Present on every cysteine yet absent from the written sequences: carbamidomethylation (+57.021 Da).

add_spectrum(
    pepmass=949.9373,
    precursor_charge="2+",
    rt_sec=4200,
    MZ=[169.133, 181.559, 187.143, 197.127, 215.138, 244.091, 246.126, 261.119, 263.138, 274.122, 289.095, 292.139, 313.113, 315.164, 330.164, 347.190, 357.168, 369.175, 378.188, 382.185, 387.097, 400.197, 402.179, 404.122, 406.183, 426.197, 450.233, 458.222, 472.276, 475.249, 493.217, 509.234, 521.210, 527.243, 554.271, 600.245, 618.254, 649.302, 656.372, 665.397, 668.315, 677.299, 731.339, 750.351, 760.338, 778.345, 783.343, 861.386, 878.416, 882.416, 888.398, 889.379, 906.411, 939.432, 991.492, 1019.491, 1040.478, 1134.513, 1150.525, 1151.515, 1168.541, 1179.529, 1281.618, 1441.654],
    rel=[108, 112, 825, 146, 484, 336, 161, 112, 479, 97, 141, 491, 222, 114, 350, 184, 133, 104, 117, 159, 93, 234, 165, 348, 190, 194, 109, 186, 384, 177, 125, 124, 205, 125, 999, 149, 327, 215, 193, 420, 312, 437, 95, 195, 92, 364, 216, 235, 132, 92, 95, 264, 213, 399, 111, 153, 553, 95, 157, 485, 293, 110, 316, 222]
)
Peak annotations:
263.14 → y2
400.20 → y3
554.27 → y5
668.32 → y6
783.34 → y7
882.42 → y8
939.43 → y9
1040.48 → y10
1168.54 → y11
1281.62 → y12
1441.65 → y13
215.14 → b2
330.16 → b3
458.22 → b4
618.25 → b5
731.34 → b6
382.19 → y3-H2O
1150.53 → y11-H2O
1151.52 → y11-NH3
197.13 → b2-H2O
600.25 → b5-H2O
187.14 → a2
244.09 → int(DQ)
246.13 → int(CI-CO)
274.12 → int(CI)
289.10 → int(QC)
292.14 → int(PGH)
402.18 → int(QCI)
404.12 → int(DQC)
406.18 → int(NPGH)
426.20 → int(VDNP)
Peptide: TLDQCIQTGVDNPGHPF
Probability correct: 99%
Modifications: only the fixed ones; Error: -1.5 ppm; Explained intensity: 62%; Cleavages seen: 13 of 16

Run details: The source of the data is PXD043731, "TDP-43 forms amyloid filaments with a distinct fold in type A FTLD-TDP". The sample was obtained from Homo sapiens. enzyme=chymotrypsin. Fragmentation: HCD; instrument: Orbitrap Eclipse.